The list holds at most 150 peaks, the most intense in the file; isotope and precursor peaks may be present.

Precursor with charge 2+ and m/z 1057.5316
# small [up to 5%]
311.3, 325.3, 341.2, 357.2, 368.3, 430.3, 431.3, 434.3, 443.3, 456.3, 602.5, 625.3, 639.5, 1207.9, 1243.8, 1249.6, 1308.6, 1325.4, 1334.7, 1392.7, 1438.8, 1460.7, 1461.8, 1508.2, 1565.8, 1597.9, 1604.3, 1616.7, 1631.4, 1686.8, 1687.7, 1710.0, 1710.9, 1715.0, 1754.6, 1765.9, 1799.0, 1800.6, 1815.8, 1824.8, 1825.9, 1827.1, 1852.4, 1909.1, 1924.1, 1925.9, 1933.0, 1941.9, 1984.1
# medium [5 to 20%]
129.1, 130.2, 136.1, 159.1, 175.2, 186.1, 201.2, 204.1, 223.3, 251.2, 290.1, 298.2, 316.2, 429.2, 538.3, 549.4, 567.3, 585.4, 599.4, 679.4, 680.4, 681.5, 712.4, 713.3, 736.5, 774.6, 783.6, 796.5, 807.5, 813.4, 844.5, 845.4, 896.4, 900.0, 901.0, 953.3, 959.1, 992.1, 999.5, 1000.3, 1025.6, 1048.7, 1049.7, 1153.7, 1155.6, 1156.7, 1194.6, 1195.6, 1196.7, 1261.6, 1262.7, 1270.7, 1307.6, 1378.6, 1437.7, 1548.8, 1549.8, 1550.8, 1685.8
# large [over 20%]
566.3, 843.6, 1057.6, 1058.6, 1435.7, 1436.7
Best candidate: DSIIHIGAIFEENAAKDDR
Confidence: 99%
Competing matches: n/a
Mods: none
Chemical formula: C91H144N26O32
Bond coverage: 11 of 18
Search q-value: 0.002
Species: Mus musculus
Peptide ends: one end was not made by the enzyme
Order not fixed by the main ion series: S2-I3, F10-K16
Ions assigned:
175.2,y1
290.1,y2
298.2,b3-H2O
316.2,b3
429.2,b4
538.3,a5
566.3,b5
567.3,b5 iso1
679.4,b6
680.4,b6 iso1
736.5,b7
807.5,b8
843.6,y15^2
900.0,y16^2
1000.3,y18^2
1048.7,p-H2O^2
1194.6,y10
1195.6,y10 iso1
1307.6,y11
1308.6,y11 iso1
1378.6,y12
1435.7,y13
1436.7,y13 iso1
1548.8,y14
1549.8,y14 iso1
1685.8,y15
1686.8,y15 iso1
1710.0,b16
1710.9,b16 iso1
1799.0,y16
1824.8,b17
1825.9,b17 iso1

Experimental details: Sample organism: Mus musculus. The study maps proteins that bind the glutamate receptor delta-1 (GluD1) at developing synapses, to explain how it organises inhibitory synapses. GluD1 was immunoprecipitated from synaptic membrane fractions of postnatal day 15 mouse brains in three independent replicates, each compared with a control pull-down using total rabbit IgG. Experimental condition: strain: Swiss; material: brain synaptic membrane fraction; time: postnatal day 15; extract: immunoprecipitation, on-bead tryptic digest. The protein sample was treated with trypsin for digestion. The instrument in this experiment was Orbitrap Fusion Lumos; ions were fragmented by HCD. MS2 resolution: low (0.5 m/z tolerance).